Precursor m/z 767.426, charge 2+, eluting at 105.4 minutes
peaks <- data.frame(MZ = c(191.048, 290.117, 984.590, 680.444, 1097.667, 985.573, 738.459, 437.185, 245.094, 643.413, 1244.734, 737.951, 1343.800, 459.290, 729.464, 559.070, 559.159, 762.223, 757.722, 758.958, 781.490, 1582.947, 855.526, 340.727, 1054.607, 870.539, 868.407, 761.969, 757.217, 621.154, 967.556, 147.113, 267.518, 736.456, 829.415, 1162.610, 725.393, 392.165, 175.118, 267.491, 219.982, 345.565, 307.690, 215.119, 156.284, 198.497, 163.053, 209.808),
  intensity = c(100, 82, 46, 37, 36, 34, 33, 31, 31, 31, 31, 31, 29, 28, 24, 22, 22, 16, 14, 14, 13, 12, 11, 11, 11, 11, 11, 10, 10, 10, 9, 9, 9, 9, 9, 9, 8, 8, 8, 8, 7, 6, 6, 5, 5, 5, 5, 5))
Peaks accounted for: b1 191.048, b2 290.117, y9 984.590, y10 1097.667, b3 437.185, y6 643.413, y11 1244.734, y12 1343.800, y4 459.290, y8 870.539, y9-NH3 967.556, y1 147.113, a1 163.053
Candidate peptides:
* [Carbamyl]-M[Oxidation]VFINNIALAQIK - very strong, 99%
Modified residues: carbamylation on the N-terminus and oxidation on M1 | Calculated monoisotopic mass: 1532.8385 Da | Matched intensity: 48% | Backbone bonds with an ion: 8 of 12 | Protein match: Leucine-rich PPR motif-containing protein, mitochondrial (LRPPRC, P42704) | Residues: 1177-1189 | Protein's organism: Homo sapiens | Precursor neutral mass: 1532.837 Da | Residues whose order the peaks leave open: N6-I7, A8-L9, A10-I12

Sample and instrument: Source species: Homo sapiens. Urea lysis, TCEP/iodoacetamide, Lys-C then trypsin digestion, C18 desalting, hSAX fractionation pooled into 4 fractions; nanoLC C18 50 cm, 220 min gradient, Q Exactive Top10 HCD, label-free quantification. Sample conditions: strain: NB4; material: cells; medium: RPMI-1640; method: label-free nanoLC-MS/MS, Q Exactive, Top10 HCD. Cleaved with trypsin. The spectra were recorded with HCD fragmentation.